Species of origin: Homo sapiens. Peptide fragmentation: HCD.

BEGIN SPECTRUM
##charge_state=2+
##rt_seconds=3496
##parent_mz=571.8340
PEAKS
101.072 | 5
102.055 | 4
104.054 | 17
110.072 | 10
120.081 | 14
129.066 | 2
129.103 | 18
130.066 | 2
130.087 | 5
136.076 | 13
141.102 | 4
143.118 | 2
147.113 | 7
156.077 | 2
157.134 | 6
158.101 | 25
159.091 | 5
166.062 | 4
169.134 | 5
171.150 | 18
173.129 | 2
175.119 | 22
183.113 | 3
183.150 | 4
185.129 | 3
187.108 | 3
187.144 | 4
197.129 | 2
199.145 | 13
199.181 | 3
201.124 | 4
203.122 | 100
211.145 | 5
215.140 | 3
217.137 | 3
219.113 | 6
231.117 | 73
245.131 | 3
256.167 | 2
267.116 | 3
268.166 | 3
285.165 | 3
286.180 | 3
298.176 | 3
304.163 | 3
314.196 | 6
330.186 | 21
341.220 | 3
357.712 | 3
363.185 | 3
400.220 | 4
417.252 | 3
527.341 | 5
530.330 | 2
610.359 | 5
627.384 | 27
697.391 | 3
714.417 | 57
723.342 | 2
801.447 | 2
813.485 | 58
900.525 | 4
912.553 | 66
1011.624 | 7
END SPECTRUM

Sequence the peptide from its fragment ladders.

The neutral mass of the precursor (m/z 571.8340, 2+) is 1141.653 Da.

With water plus a proton (19.018) as the starting point, the y ladder from the C-terminus reads:
y1 175.119: +156.101 = R
y2 304.163: +129.044 = E
y4 530.330: +226.167 = tentatively L/I + L/I
y5 627.384: +97.054 = P
y6 714.417: +87.033 = S
y7 813.485: +99.068 = V
y8 912.553: +99.068 = V
y9 1011.624: +99.071 = V
Delta (MH+ - last y): 131.04 = M

b ladder, starting at 1.007 for a proton, read from the N-terminus:
b2 231.117: +230.110 = a gap (could be E + T, or M + V, in either order)
b3 330.186: +99.069 = V

Partial sequence: MVVVSP{226.167}ER.

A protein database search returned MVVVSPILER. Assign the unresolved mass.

IL weighs 226.168, for the gap of 226.167.
The peptide's calculated mass is 1141.653 Da.

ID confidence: 0.99
Labelled peaks:
203.122 → a2
231.117 → b2
912.553 → y8
813.485 → y7
714.417 → y6
627.384 → y5
175.119 → y1
330.186 → b3
171.150 → internal-VV-CO
104.054 → M immonium
199.145 → internal-VV
1011.624 → y9
314.196 → y5++
610.359 → y5-NH3
211.145 → internal-PI
400.220 → y3-NH3
183.150 → internal-PI-CO
102.055 → E immonium
187.108 → internal-VS
298.176 → internal-SPI
357.712 → y6++
697.391 → y6-NH3
304.163 → y2
530.330 → y4